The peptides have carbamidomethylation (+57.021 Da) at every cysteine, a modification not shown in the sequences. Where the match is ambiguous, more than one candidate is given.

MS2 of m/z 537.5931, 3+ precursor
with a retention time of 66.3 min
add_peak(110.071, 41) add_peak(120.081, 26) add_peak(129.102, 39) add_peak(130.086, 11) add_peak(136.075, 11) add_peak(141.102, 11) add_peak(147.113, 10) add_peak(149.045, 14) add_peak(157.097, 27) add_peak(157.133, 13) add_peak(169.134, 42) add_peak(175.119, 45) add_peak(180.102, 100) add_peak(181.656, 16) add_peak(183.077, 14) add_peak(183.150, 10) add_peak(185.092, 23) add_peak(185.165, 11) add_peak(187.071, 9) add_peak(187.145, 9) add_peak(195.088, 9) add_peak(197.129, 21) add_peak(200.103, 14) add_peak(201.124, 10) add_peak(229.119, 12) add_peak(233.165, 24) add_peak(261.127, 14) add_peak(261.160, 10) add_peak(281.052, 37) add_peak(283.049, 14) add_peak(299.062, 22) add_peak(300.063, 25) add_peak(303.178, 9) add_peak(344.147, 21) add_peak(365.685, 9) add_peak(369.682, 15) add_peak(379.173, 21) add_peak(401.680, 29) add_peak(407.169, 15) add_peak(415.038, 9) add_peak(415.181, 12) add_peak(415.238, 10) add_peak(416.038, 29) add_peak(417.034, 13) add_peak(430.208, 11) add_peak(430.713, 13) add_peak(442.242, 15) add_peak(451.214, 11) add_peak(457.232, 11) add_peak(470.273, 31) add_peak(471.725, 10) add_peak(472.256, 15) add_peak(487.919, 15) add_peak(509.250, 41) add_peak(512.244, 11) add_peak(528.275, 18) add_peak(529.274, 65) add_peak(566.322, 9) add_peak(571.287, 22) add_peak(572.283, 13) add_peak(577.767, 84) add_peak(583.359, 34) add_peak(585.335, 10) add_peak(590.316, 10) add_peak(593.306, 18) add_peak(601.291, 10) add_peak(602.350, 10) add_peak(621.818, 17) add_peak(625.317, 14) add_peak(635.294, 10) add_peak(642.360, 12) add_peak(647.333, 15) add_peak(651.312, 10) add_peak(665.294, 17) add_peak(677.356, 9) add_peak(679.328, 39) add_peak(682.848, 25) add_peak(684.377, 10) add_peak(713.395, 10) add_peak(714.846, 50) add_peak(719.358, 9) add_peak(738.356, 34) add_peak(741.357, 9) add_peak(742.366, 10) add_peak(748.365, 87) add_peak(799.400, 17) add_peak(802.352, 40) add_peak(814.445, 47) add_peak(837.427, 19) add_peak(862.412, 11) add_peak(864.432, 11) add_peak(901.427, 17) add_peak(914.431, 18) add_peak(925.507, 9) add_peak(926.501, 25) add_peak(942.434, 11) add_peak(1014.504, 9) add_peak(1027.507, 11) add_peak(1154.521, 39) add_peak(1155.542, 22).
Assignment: LM[Oxidation]PVPDGHPDVFDR (prob. 90%)
Formula: C71H107N19O22S
Calculated monoisotopic mass: 1609.7559 Da
Backbone bonds with an ion: 6 of 13
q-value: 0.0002
Order not shown by the fragments: L1-M2, P3-V4, P5-D6, G7-H8, D10-D13
Peak assignments:
immonium H	110.071
immonium F	120.081
y1	175.119
b2-CH4SO	197.129
b2	261.127
y6-H2O++	365.685
y8++	471.725
y10++	577.767
y5	651.312
y6	748.365
y8	942.434
y10	1154.521
Looks chimeric with: KAQAAILDDLEGTHK (3+, m/z 537.29): y1 147.113, y4 442.242, b5 470.273, y5 571.287, b6 583.359, y7 799.400, b9 926.501, y9 1027.507

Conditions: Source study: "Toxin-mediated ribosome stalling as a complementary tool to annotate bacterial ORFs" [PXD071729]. Source organism: Mycobacterium tuberculosis H37Rv. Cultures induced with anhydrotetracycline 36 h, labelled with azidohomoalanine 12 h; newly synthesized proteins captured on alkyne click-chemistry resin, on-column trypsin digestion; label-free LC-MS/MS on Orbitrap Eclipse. Digestion of the proteins employed trypsin. Mass spectrometer used: Orbitrap Eclipse.